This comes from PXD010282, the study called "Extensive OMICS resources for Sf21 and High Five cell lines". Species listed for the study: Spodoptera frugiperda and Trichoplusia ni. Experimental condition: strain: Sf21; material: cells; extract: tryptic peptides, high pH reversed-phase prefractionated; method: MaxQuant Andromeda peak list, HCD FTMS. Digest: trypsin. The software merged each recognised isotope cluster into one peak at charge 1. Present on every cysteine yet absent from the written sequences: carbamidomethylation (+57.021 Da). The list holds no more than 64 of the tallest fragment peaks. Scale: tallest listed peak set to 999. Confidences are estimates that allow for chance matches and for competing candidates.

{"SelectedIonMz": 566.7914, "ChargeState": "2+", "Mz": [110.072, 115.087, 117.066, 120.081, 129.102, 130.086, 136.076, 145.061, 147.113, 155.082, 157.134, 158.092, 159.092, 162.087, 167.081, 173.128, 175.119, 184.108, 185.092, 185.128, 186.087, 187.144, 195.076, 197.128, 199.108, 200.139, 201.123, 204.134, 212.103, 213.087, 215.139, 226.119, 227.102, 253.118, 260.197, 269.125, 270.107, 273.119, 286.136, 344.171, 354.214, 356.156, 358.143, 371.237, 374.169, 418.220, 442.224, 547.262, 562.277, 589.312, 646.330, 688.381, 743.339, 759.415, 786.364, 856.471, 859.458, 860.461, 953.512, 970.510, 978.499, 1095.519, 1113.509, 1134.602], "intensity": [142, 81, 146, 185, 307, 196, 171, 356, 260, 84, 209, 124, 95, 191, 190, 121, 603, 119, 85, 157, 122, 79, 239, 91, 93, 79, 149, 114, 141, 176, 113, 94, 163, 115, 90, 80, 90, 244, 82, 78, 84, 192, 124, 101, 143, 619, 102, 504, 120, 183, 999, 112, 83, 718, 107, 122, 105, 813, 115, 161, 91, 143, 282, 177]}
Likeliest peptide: SGQTLVEGWR
Assignment confidence: 0.99
Modified residues: none
Chemical formula: C49H77N15O16
Precursor mass error: +0.9 ppm
Explained intensity: 50%
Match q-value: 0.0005
Neutral mass: 1131.568 Da
Residues whose order the peaks leave open: S1-G2, G8-W9
Peaks accounted for:
117.066 a2
145.061 b2
158.092 y1-NH3
159.092 W immonium
175.119 y1
186.087 int(GQ)
187.144 int(TL-CO)
197.128 int(TL-H2O)
215.139 int(TL)
273.119 b3
344.171 y2-NH3
356.156 b4-H2O
374.169 b4
418.220 y3
547.262 y4
646.330 y5
759.415 y6
860.461 y7
970.510 y8-H2O